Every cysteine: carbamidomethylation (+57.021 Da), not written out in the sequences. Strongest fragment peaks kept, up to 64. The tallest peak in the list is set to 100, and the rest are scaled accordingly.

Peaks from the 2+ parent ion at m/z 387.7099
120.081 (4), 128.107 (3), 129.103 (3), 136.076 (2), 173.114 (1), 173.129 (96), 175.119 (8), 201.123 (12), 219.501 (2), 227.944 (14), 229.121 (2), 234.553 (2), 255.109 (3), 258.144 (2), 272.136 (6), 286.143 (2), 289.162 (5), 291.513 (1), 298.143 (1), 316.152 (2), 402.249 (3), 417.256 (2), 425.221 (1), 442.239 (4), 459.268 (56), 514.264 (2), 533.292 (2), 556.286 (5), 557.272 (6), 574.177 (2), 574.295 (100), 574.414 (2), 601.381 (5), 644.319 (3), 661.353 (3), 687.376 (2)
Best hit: SLDGLNR - low or SIDGINR - low
Precursor neutral mass: 773.405 Da
Identified fragments for the leading candidate:
- y1, 175.12
- y2, 289.16
- y3, 402.25
- y4, 459.27
- y5, 574.30
- y6, 687.38
- b2, 201.12
- b3, 316.15
- y2-NH3, 272.14
- y4-NH3, 442.24
- y5-H2O, 556.29
- y5-NH3, 557.27
- b3-H2O, 298.14
- a2, 173.13
- int. LDG, 286.14

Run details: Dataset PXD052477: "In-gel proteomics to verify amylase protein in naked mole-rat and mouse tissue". Species in the dataset: Mus musculus and Heterocephalus glaber. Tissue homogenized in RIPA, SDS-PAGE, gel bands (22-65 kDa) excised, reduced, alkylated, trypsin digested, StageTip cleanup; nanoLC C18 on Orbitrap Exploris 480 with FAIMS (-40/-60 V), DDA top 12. Protease: trypsin. Fragmentation: HCD; instrument: Orbitrap Exploris 480.